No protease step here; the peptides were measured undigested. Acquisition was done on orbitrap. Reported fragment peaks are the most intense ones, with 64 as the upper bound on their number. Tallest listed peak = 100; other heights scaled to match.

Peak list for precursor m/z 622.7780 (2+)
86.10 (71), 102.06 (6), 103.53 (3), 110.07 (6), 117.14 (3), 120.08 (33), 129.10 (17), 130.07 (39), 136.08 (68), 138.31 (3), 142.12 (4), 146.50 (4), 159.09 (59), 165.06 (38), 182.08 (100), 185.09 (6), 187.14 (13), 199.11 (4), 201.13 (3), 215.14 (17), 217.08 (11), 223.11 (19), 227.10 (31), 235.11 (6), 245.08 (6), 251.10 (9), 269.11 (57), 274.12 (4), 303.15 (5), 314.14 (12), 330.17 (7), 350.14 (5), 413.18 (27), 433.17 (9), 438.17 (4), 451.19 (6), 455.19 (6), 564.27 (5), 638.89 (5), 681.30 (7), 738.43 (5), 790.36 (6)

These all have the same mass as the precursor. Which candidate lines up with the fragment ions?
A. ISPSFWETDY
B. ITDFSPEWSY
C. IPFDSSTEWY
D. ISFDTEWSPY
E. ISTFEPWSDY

ITDFSPEWSY, choice B. Matched b and y ions: 2 for A, 8 for B, 1 for C, 4 for D and 2 for E.

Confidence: 99%
Annotation: 86.10 (imm(L/I)) | 102.06 (imm(E)) | 120.08 (imm(F)) | 136.08 (imm(Y)) | 159.09 (imm(W)) | 182.08 (y1+) | 185.09 (int(SP)) | 187.14 (a2+) | 199.11 (int(PE-CO)) | 215.14 (b2+) | 217.08 (int(TD)) | 227.10 (int(PE)) | 235.11 (int(FS)) | 251.10 (y2-H2O+) | 269.11 (y2+) | 274.12 (int(WS)) | 314.14 (int(SPE)) | 330.17 (b3+) | 350.14 (int(DFS)) | 413.18 (int(PEW)) | 451.19 (int(TDFS)) | 455.19 (y3+) | 564.27 (b5+) | 681.30 (y5+) | 790.36 (b7+)